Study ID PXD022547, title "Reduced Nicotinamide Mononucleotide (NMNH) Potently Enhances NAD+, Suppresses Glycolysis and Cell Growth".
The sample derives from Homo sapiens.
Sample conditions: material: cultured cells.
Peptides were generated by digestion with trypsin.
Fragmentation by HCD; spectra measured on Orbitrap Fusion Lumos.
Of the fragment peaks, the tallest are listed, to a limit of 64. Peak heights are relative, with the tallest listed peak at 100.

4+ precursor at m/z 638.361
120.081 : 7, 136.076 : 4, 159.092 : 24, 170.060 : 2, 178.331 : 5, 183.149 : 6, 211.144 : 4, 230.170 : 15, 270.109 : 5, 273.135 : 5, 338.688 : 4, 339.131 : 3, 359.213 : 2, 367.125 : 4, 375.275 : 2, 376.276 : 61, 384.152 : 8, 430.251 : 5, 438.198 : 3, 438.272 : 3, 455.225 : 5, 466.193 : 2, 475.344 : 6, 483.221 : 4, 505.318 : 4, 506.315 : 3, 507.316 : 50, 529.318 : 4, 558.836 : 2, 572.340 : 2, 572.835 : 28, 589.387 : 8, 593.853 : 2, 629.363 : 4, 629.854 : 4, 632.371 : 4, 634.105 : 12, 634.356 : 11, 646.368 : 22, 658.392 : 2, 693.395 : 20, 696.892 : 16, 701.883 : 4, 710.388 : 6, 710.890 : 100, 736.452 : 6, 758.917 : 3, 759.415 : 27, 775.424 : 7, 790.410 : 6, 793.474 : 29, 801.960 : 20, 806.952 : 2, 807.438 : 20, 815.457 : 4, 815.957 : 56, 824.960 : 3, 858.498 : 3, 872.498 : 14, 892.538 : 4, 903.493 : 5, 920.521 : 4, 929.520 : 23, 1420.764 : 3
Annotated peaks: y1 at 376.28; y2 at 507.32; y3 at 693.40; y4 at 807.44; y5 at 920.52; b1 at 359.21; b2 at 430.25; b3 at 529.32; b6 2+ at 572.84; b7 2+ at 646.37; b8 at 1420.76; b8 2+ at 710.89; b9 2+ at 759.42; b10 2+ at 815.96; b11 2+ at 872.50; b12 2+ at 929.52; y3-NH3 2+ at 338.69; y4-NH3 at 790.41; y5-NH3 at 903.49; b8-H2O 2+ at 701.88; b10-H2O 2+ at 806.95; precursor-NH3 4+ at 634.11; internal PL-CO at 183.15; internal PL at 211.14; internal PLLN at 438.27; imm. F at 120.08; imm. W at 159.09; whole tag at 230.17; precursor-NH3 4+ iso1 at 634.36
Likeliest peptide: (tmt)-EAVEK(tmt)EFEPLLNWMK(tmt)
Estimated confidence: 0.99
Modifications: a TMT 6/10/11-plex tag on the N-terminus, a TMT 6/10/11-plex tag on K5 and a TMT 6/10/11-plex tag on K15 | Calculated mass: 2549.4172 Da | Share of listed intensity explained: 74% | Backbone bonds with an ion: 12 of 14 | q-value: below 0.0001 | From protein: Endoplasmin (HSP90B1, P14625) | Position in protein: 609-623 | Observed mass: 2549.415 Da | Order taken from the database: E4-E6